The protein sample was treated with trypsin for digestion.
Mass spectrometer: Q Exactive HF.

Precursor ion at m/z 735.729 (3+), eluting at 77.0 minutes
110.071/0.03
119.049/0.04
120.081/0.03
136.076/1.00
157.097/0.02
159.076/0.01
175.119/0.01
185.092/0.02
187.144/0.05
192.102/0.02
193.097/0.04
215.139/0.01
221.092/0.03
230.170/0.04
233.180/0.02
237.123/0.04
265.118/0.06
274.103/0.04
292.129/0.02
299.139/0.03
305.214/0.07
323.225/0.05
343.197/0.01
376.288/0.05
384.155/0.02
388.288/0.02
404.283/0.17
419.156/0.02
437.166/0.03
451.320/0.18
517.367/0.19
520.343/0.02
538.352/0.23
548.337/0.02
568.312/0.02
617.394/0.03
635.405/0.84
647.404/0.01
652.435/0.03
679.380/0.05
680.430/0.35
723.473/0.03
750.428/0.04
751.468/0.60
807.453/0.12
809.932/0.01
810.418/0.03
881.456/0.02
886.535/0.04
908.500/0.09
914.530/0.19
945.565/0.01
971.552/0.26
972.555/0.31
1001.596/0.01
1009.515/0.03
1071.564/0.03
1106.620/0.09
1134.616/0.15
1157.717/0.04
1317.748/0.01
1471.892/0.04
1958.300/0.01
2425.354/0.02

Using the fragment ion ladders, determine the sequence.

Given a precursor m/z of 735.729 and a charge of 3+, the neutral mass equals 2204.165 Da.

The y ladder begins at 19.018 (water plus a proton) and is read from the C-terminus:
y1 451.320: +432.302 = K(+304.21)
y2 538.352: +87.032 = S
y3 635.405: +97.053 = P
y4 750.428: +115.023 = D
y5 807.453: +57.025 = G
y6 908.500: +101.047 = T
y7 1071.564: +163.064 = Y
Remaining mass between the last y ion and MH+: 1133.61 = a gap of unknown composition

Take a proton (1.007) as the start and read the b series from the N-terminus:
b1 404.283: +403.276 = V with the terminal +304.21
b2 517.367: +113.084 = L/I
b3 680.430: +163.063 = Y
b4 751.468: +71.038 = A
b5 914.530: +163.062 = Y
b6 971.552: +57.022 = G
b7 1134.616: +163.064 = Y

Spectrum assigned to (tmtpro)-VLYAYGYYTGDPSK(tmtpro) (calc. 2204.165 Da). Note that the steps do not separate L from I.

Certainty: 0.99
Fragment annotation:
136.076,Y immonium
157.097,internal PS-CO
159.076,internal TG
185.092,internal PS
193.097,internal YG-CO
221.092,internal YG
237.123,internal YT-CO
265.118,internal YT
274.103,internal TGD
292.129,internal AYG
305.214,intact tag
376.288,a1+
384.155,internal YGY
404.283,b1+
437.166,internal YTGD
451.320,y1+
517.367,b2+
520.343,y2-H2O+
538.352,y2+
617.394,y3-H2O+
635.405,y3+
652.435,a3+
680.430,b3+
723.473,a4+
750.428,y4+
751.468,b4+
807.453,y5+
886.535,a5+
908.500,y6+
914.530,b5+
971.552,b6+
972.555,b6+ M+1
1071.564,y7+
1106.620,a7+
1134.616,b7+